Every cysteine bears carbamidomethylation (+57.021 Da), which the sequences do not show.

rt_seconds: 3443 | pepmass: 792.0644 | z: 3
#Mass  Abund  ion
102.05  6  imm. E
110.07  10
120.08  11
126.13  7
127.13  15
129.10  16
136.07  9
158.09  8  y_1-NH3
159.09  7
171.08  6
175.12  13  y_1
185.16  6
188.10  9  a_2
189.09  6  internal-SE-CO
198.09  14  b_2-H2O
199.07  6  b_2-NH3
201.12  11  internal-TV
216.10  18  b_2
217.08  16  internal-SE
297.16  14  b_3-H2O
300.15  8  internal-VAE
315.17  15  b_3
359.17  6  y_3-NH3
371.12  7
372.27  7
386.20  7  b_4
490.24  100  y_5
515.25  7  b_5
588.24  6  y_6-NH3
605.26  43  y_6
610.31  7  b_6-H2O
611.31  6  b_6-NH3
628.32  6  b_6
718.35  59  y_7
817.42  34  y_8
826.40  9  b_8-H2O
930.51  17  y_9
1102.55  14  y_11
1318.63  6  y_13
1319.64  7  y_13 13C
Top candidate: NTVAELSEVLSEGDLVIDGGNSR (99%)
Modified residues: none
Molecular formula: C98H164N28O40
Explained intensity: 82%
Bond coverage: 13 of 22
From protein: Decarboxylating 6-phosphogluconate dehydrogenase (gnd, A0AA45L224)
Precursor neutral mass: 2373.171 Da
Stretches of unproven order: N1-T2, S7-L10, S11-E12, G13-D14, G19-S22

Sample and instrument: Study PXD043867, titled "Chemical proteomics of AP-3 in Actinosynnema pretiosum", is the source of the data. The sample material stems from Actinosynnema pretiosum. Mycelial lysate incubated with probe, UV 365 nm crosslinking, click to biotin-azide, streptavidin enrichment, on-bead trypsin digestion, TMT 126 (dead-YNE) / 127 (QG-YNE) labelling; nanoLC PepMap C18, Orbitrap Fusion Lumos. Conditions of this sample: strain: ATCC 31280; material: mycelium cell lysate; genotype: wild type; extract: photoaffinity probe pull-down, streptavidin enrichment; tmt mix: dead-YNE control probe (126) and QG-YNE AP-3 probe (127). Proteins were digested with trypsin. Instrument: Orbitrap Fusion Lumos; fragmentation: HCD.